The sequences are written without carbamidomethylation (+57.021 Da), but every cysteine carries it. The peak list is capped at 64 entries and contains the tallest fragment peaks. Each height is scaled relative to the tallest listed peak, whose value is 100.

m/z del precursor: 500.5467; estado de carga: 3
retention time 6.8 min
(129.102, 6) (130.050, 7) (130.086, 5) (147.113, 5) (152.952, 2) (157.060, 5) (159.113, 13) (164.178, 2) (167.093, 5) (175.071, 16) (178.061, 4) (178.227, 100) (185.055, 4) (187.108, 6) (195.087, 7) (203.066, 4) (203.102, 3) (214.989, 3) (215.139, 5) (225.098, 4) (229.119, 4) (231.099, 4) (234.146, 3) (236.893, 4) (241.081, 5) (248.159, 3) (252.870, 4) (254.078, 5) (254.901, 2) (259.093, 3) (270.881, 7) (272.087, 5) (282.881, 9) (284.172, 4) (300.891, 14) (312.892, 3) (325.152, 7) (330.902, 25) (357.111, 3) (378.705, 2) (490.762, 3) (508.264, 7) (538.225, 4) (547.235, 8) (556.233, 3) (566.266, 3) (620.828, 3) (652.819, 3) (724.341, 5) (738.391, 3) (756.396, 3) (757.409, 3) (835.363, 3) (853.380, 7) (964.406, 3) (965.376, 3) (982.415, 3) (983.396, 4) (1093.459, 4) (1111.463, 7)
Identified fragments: 147.11 = y1 +K; 284.17 = y2 +H; 508.26 = y4 +HS; 724.34 = y6 +SE; 853.38 = y7 +E; 982.42 = y8 +E; 1111.46 = y9 +E; 556.23 = y9^2; 203.07 = b2 +DS; 129.10 = y1-18; 130.09 = y1-17; 835.36 = y7-18; 964.41 = y8-18; 1093.46 = y9-18; 547.24 = y9-18^2; 185.06 = b2-18; 272.09 = b3-18; 175.07 = a2
Candidates: {"DSSVEEESEHSHK": "confident"}
Mods: none | Mass error: +0.7 ppm | Cleavages seen: 8 of 12 | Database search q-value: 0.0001

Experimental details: Organism of origin: Arabidopsis thaliana. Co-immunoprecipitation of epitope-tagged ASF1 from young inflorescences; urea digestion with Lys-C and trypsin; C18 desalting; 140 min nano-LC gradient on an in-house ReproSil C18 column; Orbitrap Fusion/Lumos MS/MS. Sample details: strain: Col-0; method: IP-MS, 140 min gradient, Orbitrap. The protease used was trypsin. Peptides were fragmented with HCD.